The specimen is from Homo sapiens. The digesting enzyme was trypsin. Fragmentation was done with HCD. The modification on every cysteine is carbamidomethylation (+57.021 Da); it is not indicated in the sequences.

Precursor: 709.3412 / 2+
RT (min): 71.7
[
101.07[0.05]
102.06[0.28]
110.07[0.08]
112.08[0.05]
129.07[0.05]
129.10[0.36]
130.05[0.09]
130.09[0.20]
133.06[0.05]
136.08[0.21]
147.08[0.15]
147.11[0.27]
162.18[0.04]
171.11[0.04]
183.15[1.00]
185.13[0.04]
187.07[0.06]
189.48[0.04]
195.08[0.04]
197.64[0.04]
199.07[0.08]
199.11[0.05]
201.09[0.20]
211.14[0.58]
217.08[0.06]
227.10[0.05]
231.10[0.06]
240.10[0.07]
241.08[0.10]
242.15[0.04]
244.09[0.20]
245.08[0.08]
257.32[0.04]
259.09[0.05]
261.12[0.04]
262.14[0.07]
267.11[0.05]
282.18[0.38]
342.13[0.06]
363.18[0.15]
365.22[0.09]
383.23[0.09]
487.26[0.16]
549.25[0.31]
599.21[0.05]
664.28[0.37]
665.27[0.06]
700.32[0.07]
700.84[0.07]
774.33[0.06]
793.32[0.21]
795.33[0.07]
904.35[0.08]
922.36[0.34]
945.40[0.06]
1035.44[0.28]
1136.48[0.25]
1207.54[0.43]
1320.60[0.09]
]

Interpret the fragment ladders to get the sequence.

Neutral mass 1416.668 Da (precursor m/z 709.3412, 2+).

With water plus a proton (19.018) as the starting point, the y ladder from the C-terminus reads:
y1 147.11: +128.09 = K
y2 262.14: +115.03 = D
y3 363.18: +101.04 = T
y(n) 549.25: +186.07 = perhaps W, or A + D, or E + G (order unknown)
y(n) 664.28: +115.03 = perhaps D
y(n) 793.32: +129.04 = E
y(n) 922.36: +129.04 = E
y(n) 1035.44: +113.08 = L/I
y(n) 1136.48: +101.04 = T
y(n) 1320.60: +184.12 = perhaps A + L/I (order unknown)
Mass difference, last y ion to MH+: 97.08 = P

b ions in order from the N-terminus, measured from a proton (1.007):
b2 211.14: +210.13 = perhaps L/I + P (order unknown)
b3 282.18: +71.04 = A
b4 383.23: +101.05 = T

b 211.14 plus y 1320.60 differs from the neutral mass plus two protons by 113.06 = L/I

Putting the steps together: PLATLEE[115.03][186.07]TDK. This is not a full sequence. I and L are not distinguished.

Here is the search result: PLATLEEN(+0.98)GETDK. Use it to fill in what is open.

115.03 Da is N(+0.98), whose residues add up to 115.027.
186.07 Da is GE, whose residues add up to 186.064.
Calculated mass 1416.662 Da; observed 1416.668 Da.

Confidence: near certain
Fragment annotation: E immonium (102.06); y1-H2O+ (129.10); y1-NH3+ (130.09); y1+ (147.11); a2+ (183.15); int LA (185.13); int GE (187.07); int TD-H2O (199.07); b2+ (211.14); int TD (217.08); int ET (231.10); int EE-H2O (241.08); int EN(+0.98) (245.08); int EE (259.09); y2+ (262.14); b3+ (282.18); y3+ (363.18); b4-H2O+ (365.22); b4+ (383.23); y5+ (549.25); y6+ (664.28); y7+ (793.32); y8-H2O+ (904.35); y8+ (922.36); y9+ (1035.44); y10+ (1136.48); y11+ (1207.54); y12+ (1320.60)